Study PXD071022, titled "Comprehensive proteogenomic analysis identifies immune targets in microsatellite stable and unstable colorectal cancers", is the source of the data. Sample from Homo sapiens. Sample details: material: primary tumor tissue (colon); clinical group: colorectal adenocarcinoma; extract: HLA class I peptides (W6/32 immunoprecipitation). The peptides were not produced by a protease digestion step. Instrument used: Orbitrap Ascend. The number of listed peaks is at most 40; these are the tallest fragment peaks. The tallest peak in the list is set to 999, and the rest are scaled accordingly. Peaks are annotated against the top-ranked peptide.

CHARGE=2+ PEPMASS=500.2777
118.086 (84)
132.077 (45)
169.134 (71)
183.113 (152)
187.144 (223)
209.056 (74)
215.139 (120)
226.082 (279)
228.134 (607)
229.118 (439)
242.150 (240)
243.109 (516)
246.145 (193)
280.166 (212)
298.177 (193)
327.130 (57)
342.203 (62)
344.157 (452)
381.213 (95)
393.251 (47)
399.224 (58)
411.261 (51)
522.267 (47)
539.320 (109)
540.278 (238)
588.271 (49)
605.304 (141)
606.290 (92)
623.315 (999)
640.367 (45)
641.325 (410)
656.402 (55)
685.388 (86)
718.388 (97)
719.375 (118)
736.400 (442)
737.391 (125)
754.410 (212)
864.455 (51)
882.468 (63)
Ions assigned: 118.09 is y1 +V, 246.15 is y2 +Q, 656.40 is y6, 243.11 is b2 +NQ, 344.16 is b3 +T, 540.28 is b5 +PV, 641.33 is b6 +T, 754.41 is b7 +L, 882.47 is b8 +Q, 228.13 is y2-H2O, 229.12 is y2-NH3, 342.20 is y3-NH3, 226.08 is b2-NH3, 327.13 is b3-NH3, 522.27 is b5-H2O, 623.32 is b6-H2O, 736.40 is b7-H2O, 864.46 is b8-H2O, 187.14 is int(TL-CO), 215.14 is int(TL), 242.15 is int(LQ), 280.17 is int(TPV-H2O), 298.18 is int(TPV), 399.22 is int(TPVT), 411.26 is int(PVTL), 539.32 is int(PVTLQ)
Ranked matches:
1. NQTPVTLQV | 99%
Error: +1.2 ppm | Share of listed intensity explained: 84% | Backbone bonds with an ion: 6 of 8 | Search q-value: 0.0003 | Species: Homo sapiens | Measured neutral mass: 998.541 Da | Order taken from the database: N1-Q2, P4-V5